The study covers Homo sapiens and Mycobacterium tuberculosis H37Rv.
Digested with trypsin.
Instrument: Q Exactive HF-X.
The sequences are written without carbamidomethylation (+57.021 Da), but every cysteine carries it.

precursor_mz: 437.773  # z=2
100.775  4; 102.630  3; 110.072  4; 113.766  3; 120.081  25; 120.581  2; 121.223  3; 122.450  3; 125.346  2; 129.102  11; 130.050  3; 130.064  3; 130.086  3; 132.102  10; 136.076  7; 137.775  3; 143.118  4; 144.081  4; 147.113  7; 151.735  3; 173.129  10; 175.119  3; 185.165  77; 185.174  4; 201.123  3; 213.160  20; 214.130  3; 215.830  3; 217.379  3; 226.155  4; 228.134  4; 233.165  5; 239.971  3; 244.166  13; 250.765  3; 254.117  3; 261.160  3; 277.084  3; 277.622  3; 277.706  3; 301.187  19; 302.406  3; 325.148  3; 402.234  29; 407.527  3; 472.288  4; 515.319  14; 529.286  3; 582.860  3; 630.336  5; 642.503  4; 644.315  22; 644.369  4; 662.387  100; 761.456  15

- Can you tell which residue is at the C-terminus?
  Lysine, K.

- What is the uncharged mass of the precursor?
  It is 873.531 Da, since (m/z − 1.00728) × 2 gives that value.

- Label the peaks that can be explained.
  y_1 = 147.113, y_2 = 244.166, y_3 = 301.187, y_4 = 402.234, y_5 = 515.319, y_6 = 662.387, y_7 = 761.456, b_2 = 213.160, y_1-H2O = 129.102, y_1-NH3 = 130.086, y_2-H2O = 226.155, a_2 = 185.165, int. FL-CO = 233.165, int. FL = 261.160, F immonium = 120.081

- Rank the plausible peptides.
  1. LVFLTGPK (99%)

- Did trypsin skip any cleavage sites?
  No, none.

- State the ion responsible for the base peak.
  Peak at m/z 662.387, assigned y_6: the last 6 residues (FLTGPK), charge 1+.